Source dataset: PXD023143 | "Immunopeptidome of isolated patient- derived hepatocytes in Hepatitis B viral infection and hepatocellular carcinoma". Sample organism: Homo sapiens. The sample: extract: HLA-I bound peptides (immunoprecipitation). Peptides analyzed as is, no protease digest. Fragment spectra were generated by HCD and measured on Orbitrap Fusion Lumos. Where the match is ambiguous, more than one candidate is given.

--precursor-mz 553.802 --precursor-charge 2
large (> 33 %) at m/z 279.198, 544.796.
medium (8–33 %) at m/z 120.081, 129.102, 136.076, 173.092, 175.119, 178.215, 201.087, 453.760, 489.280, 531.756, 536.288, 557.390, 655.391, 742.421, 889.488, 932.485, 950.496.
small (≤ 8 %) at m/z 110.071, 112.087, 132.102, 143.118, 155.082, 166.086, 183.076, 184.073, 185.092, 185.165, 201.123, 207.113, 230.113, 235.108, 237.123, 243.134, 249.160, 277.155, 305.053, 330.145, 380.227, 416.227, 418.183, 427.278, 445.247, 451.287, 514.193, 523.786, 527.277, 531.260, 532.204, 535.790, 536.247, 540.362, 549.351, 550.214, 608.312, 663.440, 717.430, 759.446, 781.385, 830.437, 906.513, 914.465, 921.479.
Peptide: EAFSDILRR
Chance of being right: 99%
Elemental formula: C48H79N15O15 | Monoisotopic mass: 1105.5880 Da | Explained intensity: 69% | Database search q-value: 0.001 | Protein: 17-beta-hydroxysteroid dehydrogenase type 6 (HSD17B6, O14756) | Species: Homo sapiens | Precursor neutral mass: 1105.589 Da | Residues whose order the peaks leave open: S4-D5, I6-R8
Peak annotations: 175.12 (y1); 557.39 (y4); 279.20 (y4(2+)); 759.45 (y6); 380.23 (y6(2+)); 906.51 (y7); 453.76 (y7(2+)); 489.28 (y8(2+)); 201.09 (b2); 550.21 (b5); 932.49 (b8); 427.28 (y3-NH3); 540.36 (y4-NH3); 655.39 (y5-NH3); 742.42 (y6-NH3); 889.49 (y7-NH3); 445.25 (y7-NH3(2+)); 183.08 (b2-H2O); 330.15 (b3-H2O); 532.20 (b5-H2O); 914.47 (b8-H2O); 173.09 (a2); 544.80 (precursor-H2O(2+)); 207.11 (FS-CO internal); 235.11 (FS internal); 112.09 (imm R-NH3); 120.08 (imm F)